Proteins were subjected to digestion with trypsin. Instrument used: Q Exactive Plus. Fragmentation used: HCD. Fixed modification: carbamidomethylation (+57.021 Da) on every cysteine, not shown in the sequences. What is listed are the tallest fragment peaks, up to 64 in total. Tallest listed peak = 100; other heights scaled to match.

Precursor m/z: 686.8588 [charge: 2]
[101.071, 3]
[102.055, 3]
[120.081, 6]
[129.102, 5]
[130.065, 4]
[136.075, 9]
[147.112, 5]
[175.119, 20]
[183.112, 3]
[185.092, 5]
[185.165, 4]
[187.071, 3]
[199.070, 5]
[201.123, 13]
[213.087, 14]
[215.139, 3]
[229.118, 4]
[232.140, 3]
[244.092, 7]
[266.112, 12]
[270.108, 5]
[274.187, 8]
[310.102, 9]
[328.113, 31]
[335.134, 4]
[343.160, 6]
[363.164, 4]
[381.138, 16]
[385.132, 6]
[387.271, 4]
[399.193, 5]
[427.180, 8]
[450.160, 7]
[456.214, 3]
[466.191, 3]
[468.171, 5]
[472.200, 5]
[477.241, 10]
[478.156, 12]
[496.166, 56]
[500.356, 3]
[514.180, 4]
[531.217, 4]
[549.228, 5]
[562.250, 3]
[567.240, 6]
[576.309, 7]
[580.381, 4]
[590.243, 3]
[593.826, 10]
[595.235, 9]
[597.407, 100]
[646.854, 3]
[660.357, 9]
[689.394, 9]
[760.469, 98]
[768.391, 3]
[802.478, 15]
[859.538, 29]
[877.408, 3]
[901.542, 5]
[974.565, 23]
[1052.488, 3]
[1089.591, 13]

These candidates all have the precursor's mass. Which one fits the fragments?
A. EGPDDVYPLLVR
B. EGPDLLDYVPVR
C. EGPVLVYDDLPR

Best fit: A
Looking at matched b and y ions, we get 12 for A, 6 for B and 4 for C.

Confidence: 99%
Matched peaks: a1 (102.06) | immonium Y (136.08) | y1 (175.12) | int PD-CO (185.09) | b2 (187.07) | int PD (213.09) | b3-H2O (266.11) | int GPD (270.11) | y2 (274.19) | int PDD (328.11) | b4-H2O (381.14) | int GPDD (385.13) | y3 (387.27) | int PDDV (427.18) | b5-H2O (496.17) | y4 (500.36) | b5 (514.18) | y5-NH3 (580.38) | int PDDVY (590.24) | y10^2 (593.83) | b6-H2O (595.24) | y5 (597.41) | y6 (760.47) | y7 (859.54) | y8 (974.57) | y9 (1089.59)